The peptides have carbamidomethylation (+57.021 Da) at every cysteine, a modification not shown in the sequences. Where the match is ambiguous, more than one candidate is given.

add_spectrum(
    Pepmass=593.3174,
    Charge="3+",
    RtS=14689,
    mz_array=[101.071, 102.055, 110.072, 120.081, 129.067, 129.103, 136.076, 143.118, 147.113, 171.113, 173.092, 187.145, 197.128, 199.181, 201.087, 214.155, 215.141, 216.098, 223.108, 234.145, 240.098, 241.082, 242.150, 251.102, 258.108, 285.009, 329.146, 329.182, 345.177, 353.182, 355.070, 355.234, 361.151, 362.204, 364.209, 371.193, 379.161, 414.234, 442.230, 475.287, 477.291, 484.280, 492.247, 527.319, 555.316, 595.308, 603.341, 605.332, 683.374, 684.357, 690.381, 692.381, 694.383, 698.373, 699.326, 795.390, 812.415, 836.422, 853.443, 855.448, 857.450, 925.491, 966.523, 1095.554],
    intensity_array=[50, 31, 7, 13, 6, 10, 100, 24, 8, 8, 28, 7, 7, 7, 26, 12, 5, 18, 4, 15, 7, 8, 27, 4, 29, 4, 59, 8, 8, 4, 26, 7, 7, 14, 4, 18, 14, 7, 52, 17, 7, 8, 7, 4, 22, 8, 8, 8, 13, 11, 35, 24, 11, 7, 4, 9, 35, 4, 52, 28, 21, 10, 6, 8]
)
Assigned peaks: {"y1": 147.113, "y2": 234.145, "y3": 362.204, "y4": 475.287, "y5": 603.341, "y6": 690.381, "y7": 853.443, "y8": 966.523, "b2": 201.087, "b3": 329.146, "b4": 442.230, "b5": 555.316, "b6": 683.374, "b7": 812.415, "b8": 925.491, "y1-H2O": 129.103, "y3-NH3": 345.177, "y7-NH3": 836.422, "b7-NH3": 795.390, "a2": 173.092, "a4": 414.234, "a5": 527.319, "int(QI-CO)": 214.155, "int(SQ)": 216.098, "int(YS-CO)": 223.108, "int(EQ-H2O)": 240.098, "int(QI)": 242.150, "int(YS)": 251.102, "int(EQ)": 258.108, "int(SQI)": 329.182, "int(EQI-H2O)": 353.182, "int(QII)": 355.234, "int(YSQ-H2O)": 361.151, "int(EQI)": 371.193, "int(YSQ)": 379.161, "int(EQII)": 484.280, "int(IYSQ)": 492.247, "imm. Q": 101.071, "imm. E": 102.055, "imm. Y": 136.076}
Assignment: AEQIIQEIYSQIQSK
Reliability: near certain, 99%
Calculated monoisotopic mass: 1776.9258 Da
Precursor error: +2.6 ppm
Bonds covered: 13 of 14
Organism: Homo sapiens
Measured neutral mass: 1776.930 Da

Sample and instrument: The sample analysed here came from Homo sapiens. Sample conditions: strain: primary HUVEC; material: umbilical vein endothelial cells; mixed conditions: Rickettsia conorii infected vs LPS stimulated. The experiment used HCD for fragmentation.